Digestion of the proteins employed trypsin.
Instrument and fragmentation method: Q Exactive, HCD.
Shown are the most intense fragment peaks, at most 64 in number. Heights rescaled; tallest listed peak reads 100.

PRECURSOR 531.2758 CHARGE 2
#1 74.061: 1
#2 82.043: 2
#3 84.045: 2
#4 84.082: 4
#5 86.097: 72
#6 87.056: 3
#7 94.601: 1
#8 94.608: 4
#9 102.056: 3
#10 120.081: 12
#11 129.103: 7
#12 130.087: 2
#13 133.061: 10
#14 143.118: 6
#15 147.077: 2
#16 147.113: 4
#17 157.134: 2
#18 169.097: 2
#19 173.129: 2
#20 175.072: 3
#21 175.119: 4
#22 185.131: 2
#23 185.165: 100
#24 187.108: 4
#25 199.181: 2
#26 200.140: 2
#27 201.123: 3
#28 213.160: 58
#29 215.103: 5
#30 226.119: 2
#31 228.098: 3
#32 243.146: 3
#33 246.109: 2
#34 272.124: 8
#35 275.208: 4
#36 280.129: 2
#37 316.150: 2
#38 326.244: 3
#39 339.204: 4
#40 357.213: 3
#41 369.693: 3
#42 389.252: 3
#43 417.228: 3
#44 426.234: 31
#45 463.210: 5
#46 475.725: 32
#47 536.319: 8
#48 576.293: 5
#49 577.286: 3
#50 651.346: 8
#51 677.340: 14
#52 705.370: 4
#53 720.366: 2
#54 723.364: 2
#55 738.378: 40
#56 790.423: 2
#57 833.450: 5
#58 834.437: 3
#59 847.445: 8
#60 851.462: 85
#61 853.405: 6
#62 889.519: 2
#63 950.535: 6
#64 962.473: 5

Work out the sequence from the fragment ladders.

The 2+ precursor at m/z 531.2758 corresponds to a neutral mass of 1060.537 Da.

Take water plus a proton (19.018) as the start and read the y series from the C-terminus:
y1 175.119: +156.101 = R
y3 463.210: +288.091 = a gap that could be C(+57.02) + Q
y4 576.293: +113.083 = L/I
y5 677.340: +101.047 = T
y6 790.423: +113.083 = L/I
y7 847.445: +57.022 = G
y8 962.473: +115.028 = D
From the last y ion to the whole peptide (MH+): 99.07 = V

Reading the b ions from the N-terminus, with a proton (1.007) as the start:
b2 215.103: +214.096 = a gap that could be D + V
b3 272.124: +57.021 = G

Partial sequence: VDGLTL[gap 288.091]R. L is written for L/I.

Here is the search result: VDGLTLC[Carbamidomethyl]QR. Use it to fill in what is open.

C[Carbamidomethyl]Q accounts for the 288.091 gap (calc. 288.089).
The peptide's calculated mass is 1060.534 Da.

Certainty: high, 99%
Explained peaks: 74.061 = imm(T) | 84.045 = imm(Q-NH3) | 86.097 = imm(L/I) | 175.119 = y1 | 187.108 = a2 | 215.103 = b2 | 272.124 = b3 | 463.210 = y3 | 576.293 = y4 | 677.340 = y5 | 790.423 = y6 | 847.445 = y7 | 962.473 = y8